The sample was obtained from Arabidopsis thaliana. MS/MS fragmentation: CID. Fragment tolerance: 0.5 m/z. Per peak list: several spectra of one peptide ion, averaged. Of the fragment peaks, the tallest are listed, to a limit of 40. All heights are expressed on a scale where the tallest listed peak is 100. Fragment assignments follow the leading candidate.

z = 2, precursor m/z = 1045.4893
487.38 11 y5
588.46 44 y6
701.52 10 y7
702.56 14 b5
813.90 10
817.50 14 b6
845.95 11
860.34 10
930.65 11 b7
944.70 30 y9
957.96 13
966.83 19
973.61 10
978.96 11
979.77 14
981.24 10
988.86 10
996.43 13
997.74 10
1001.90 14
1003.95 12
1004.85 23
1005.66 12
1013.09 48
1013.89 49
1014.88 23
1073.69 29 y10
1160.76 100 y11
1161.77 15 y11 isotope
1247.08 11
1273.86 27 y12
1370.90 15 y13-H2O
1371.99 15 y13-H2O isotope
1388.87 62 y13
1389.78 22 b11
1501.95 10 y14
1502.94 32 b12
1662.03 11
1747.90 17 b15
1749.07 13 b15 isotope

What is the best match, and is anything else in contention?
1. YYDFIDLSENEITGSPAR - 99%

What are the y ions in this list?
y5, y6, y7, y9, y10, y11, y12, y13 and y14.

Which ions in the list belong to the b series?
b5, b6, b7, b11, b12 and b15.

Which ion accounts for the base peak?
Peak m/z 1160.76 -> y11: the last 11 residues (SENEITGSPAR), charge 1+.

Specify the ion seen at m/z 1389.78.
For m/z 1389.78, the assignment is b11: the first 11 residues (YYDFIDLSENE), charge 1+.